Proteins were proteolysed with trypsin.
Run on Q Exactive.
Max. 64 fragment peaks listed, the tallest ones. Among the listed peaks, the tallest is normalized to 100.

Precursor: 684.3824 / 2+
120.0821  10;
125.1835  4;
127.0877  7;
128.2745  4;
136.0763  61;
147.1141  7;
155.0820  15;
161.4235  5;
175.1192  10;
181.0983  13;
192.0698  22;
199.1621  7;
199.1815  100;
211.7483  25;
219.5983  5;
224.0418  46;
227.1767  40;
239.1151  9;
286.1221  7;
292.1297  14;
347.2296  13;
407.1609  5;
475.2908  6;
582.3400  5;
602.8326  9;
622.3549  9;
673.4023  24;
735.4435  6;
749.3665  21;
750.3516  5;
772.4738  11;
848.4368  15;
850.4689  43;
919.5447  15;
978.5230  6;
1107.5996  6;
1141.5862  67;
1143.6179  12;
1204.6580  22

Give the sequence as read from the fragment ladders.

The precursor m/z of 684.3824 at charge 2+ translates to a neutral mass of 1366.750 Da.

Starting from water plus a proton (19.018), the y series reads from the C-terminus:
y1 147.1141: +128.0963 = K
y3 347.2296: +200.1155 = possibly L/I + S, or T + V
y4 475.2908: +128.0612 = Q
y5 622.3549: +147.0641 = F
y6 735.4435: +113.0886 = L/I
y7 850.4689: +115.0254 = D
y8 978.5230: +128.0541 = Q
y9 1141.5862: +163.0632 = Y
Last y -> MH+ (whole peptide): 226.17 = tentatively L/I + L/I

Together the steps give <226.17>YQDLFQ<200.1155>K, with each open stretch written as its mass. I and L are not distinguished.

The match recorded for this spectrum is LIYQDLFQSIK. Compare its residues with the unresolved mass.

LI weighs 226.168, for the gap of 226.17.
SI weighs 200.116, for the gap of 200.1155.
The peptide's calculated mass is 1366.750 Da.

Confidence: 0.99
Fragment assignments: 147.1141 = y1+, 347.2296 = y3+, 475.2908 = y4+, 622.3549 = y5+, 735.4435 = y6+, 850.4689 = y7+, 978.5230 = y8+, 1141.5862 = y9+, 227.1767 = b2+, 199.1815 = a2+, 292.1297 = internal YQ, 120.0821 = immonium F, 136.0763 = immonium Y